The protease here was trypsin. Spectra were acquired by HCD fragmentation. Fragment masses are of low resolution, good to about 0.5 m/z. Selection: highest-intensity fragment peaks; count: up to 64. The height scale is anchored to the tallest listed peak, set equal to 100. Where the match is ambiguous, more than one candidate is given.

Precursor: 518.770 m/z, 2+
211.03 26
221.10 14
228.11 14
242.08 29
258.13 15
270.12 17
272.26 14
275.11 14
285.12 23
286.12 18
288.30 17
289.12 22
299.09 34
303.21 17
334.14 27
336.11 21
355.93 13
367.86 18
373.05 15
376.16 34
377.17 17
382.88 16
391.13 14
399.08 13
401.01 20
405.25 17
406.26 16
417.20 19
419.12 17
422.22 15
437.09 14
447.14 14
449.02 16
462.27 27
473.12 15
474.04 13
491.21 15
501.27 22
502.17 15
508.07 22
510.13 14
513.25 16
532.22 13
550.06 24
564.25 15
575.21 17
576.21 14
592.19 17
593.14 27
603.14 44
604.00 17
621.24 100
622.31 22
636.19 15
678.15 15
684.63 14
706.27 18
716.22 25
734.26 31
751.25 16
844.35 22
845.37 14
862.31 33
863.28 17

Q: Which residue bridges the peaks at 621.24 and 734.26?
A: Observed difference: 113.02. Matching residue: leucine or isoleucine (L/I). Residue mass: 113.08.

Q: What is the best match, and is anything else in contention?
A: IATDYGLQVG, 0.99

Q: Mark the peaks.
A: b6 = 621.24, b6-H2O = 603.14, b8 = 862.31, b7 = 734.26, b7-H2O = 716.22, b6 iso1 = 622.31, b8-H2O = 844.35, b4 = 401.01, b3 = 286.12, y3 = 303.21, b6-H2O iso1 = 604.00, b8 iso1 = 863.28, y7 = 751.25, a3 = 258.13, y6 = 636.19, b5 = 564.25, y5 = 473.12, b8-H2O iso1 = 845.37, y4-NH3 = 399.08

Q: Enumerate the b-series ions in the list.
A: b3, b4, b5, b6, b7 and b8.

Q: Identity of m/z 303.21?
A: Assignment for m/z 303.21: y3, i.e. the last 3 residues (QVG), charge 1+.

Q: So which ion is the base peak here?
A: You are looking at b6 at m/z 621.24, which corresponds to the first 6 residues (IATDYG), charge 1+.